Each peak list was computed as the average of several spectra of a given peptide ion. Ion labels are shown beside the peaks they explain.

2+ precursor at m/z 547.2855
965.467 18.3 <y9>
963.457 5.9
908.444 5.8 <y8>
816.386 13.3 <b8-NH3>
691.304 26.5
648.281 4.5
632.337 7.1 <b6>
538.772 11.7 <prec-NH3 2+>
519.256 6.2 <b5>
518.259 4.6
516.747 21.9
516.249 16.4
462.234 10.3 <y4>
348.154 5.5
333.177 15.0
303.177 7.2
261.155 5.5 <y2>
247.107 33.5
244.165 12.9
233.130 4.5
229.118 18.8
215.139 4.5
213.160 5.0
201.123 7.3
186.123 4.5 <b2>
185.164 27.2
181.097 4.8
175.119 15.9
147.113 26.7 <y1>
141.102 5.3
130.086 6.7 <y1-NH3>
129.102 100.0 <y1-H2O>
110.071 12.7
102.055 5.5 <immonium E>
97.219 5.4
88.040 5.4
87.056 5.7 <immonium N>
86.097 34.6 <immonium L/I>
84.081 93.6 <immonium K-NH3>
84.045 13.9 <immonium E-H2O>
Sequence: KGGEFLSNNK
Estimated confidence: 99%
Mods: none
Calculated monoisotopic mass: 1092.5564 Da
Share of listed intensity explained: 58%
Cleavages seen: 6 of 9
Species: Escherichia coli
Residues whose order the peaks leave open: G3-F5, S7-N8

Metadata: The sample is from Escherichia coli. MS/MS fragmentation: HCD.